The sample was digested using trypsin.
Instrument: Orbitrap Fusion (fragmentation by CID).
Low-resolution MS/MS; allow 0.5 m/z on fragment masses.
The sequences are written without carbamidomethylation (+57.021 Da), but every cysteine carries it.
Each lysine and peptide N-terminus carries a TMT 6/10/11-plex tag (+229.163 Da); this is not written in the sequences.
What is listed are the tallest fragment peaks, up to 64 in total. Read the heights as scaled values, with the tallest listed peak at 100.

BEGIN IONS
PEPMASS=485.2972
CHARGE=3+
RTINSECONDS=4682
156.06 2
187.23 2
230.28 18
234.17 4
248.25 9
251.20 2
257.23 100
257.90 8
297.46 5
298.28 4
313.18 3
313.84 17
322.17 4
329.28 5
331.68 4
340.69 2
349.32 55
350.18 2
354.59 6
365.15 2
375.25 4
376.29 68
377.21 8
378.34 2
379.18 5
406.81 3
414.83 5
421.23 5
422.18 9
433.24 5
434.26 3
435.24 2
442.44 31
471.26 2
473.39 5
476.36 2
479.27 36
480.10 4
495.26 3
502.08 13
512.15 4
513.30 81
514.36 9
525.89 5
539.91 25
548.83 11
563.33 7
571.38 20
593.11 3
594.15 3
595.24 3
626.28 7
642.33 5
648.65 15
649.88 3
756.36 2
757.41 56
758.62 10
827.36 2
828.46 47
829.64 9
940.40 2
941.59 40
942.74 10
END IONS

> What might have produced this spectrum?
VIEADALHK
ID confidence: confident
Close rivals: none

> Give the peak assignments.
257.23	y2 2+
313.84	y3 2+
329.28	b1
349.32	y4 2+
376.29	y1
377.21	y1 isotope
379.18	b5 2+
406.81	y5 2+
414.83	b6 2+
442.44	y6 2+
471.26	b7 2+
479.27	precursor-H2O 3+
513.30	y2
514.36	y2 isotope
539.91	b8 2+
563.33	y8 2+
571.38	b3
642.33	b4
757.41	b5
828.46	b6
829.64	b6 isotope
941.59	b7
942.74	b7 isotope

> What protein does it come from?
Guanylate-binding protein 2 (PAPYR_4649, A0ABQ8ULM7), residues 389 to 397.